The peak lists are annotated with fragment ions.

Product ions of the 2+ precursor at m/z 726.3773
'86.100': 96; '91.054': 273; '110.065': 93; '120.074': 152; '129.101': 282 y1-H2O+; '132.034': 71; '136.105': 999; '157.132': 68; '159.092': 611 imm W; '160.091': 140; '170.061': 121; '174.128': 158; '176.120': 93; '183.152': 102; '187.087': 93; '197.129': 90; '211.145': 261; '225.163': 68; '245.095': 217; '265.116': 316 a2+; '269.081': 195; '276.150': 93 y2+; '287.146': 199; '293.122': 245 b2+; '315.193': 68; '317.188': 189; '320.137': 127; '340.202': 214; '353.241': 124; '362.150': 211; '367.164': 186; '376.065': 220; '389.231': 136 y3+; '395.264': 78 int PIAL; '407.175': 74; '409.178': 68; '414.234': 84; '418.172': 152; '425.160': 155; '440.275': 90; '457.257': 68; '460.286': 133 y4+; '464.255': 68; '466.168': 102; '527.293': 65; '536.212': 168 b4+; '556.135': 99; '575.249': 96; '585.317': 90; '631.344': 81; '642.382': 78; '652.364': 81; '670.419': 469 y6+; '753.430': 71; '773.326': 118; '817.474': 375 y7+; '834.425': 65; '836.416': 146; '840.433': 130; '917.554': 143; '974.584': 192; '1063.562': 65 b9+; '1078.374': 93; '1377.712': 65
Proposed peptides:
- YEWGVFPIALEK | 0.99
PTMs: none; Molecular formula: C72H102N14O18; Explained intensity: 29%; Bonds covered: 7 of 11; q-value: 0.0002; Protein match: Parkin coregulated gene protein homolog (552767, A0A7M7R9L8); Position in protein: 63-74; Taxon: Apis mellifera; Residues whose order the peaks leave open: Y1-E2, W3-G4, P7-I8, E11-K12

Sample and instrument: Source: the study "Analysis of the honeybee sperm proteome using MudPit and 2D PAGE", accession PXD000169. The sample was prepared from Apis mellifera. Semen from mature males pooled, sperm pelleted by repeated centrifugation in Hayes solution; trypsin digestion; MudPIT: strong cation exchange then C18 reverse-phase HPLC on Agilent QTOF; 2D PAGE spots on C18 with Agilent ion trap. Peptides were generated by digestion with trypsin.